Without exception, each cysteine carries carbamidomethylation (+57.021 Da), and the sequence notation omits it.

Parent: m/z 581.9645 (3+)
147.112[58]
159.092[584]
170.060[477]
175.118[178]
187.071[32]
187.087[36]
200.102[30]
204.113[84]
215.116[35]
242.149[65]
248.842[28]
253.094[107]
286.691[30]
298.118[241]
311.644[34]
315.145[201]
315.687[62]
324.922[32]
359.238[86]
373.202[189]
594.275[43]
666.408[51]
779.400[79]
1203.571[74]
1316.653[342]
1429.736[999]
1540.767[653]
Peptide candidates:
* WQLIQASGDDRDAIR | confident, 99%
Formula: C74H118N24O25 | Precursor mass error: +1.0 ppm | Backbone bonds with an ion: 8 of 14 | Source protein: Proteasome component Ecm29 N-terminal domain-containing protein (ecps-1, Q18983) | Species: Caenorhabditis elegans | Residues whose order the peaks leave open: Q5-D9, R11-D12, A13-I14
Ion assignments: y1 (175.118); y3 (359.238); y5^2 (315.687); y6^2 (373.202); y11 (1203.571); y12 (1316.653); y13 (1429.736); y14^2 (779.400); b2 (315.145); y14-NH3 (1540.767); b2-NH3 (298.118); internal-DA (187.071); internal-QA (200.102); internal-QL (242.149); immonium W (159.092)

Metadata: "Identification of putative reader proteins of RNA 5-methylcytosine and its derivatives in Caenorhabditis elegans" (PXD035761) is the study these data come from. Sample: Caenorhabditis elegans. The proteins underwent trypsin digestion. MS used: Q Exactive. The software merged each recognised isotope cluster into one peak at charge 1.